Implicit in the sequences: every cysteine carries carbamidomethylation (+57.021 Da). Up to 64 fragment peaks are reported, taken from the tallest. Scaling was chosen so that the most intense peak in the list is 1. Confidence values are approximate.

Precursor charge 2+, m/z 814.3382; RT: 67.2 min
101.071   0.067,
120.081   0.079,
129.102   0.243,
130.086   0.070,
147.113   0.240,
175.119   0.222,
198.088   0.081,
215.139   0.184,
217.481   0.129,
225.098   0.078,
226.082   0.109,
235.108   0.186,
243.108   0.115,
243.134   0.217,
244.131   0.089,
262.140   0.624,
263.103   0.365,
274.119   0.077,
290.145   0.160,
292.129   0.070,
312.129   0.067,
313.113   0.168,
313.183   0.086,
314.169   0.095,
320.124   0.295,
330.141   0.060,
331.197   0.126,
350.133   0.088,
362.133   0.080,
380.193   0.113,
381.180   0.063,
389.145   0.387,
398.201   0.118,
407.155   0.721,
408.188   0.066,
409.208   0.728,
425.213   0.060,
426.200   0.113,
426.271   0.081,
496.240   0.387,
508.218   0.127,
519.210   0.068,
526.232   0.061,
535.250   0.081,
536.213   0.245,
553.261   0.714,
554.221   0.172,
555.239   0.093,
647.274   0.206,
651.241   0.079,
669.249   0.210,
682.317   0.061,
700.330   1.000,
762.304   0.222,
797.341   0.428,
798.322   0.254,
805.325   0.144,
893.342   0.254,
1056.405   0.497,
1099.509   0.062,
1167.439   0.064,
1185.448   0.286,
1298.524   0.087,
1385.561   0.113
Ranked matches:
- QNSLEYMDQNDDR - 0.99
Modifications: none | Formula: C64H98N20O28S | Precursor error: +2.4 ppm | Explained intensity: 25% | Bond coverage: 9 of 12 | Protein's organism: Homo sapiens | Observed mass: 1626.662 Da | Order not fixed by the main ion series: Q1-N2, Q9-D11
Annotated peaks: 175.119 -> y1, 290.145 -> y2, 647.274 -> y5, 762.304 -> y6, 893.342 -> y7, 1056.405 -> y8, 1185.448 -> y9, 1298.524 -> y10, 1385.561 -> y11, 243.108 -> b2, 330.141 -> b3, 1167.439 -> y9-18, 225.098 -> b2-18, 226.082 -> b2-17, 312.129 -> b3-18, 313.113 -> b3-17, 425.213 -> b4-18, 426.200 -> b4-17, 555.239 -> b5-17, 101.071 -> a1, 805.325 -> parent-18^2

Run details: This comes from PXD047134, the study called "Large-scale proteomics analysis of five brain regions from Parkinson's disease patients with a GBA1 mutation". This sample is of Homo sapiens origin. Recorded for this sample: material: brain tissue; clinical group: idiopathic Parkinson's disease. Digestion protease: trypsin. Fragmentation was carried out by HCD, with Q Exactive HF as the instrument.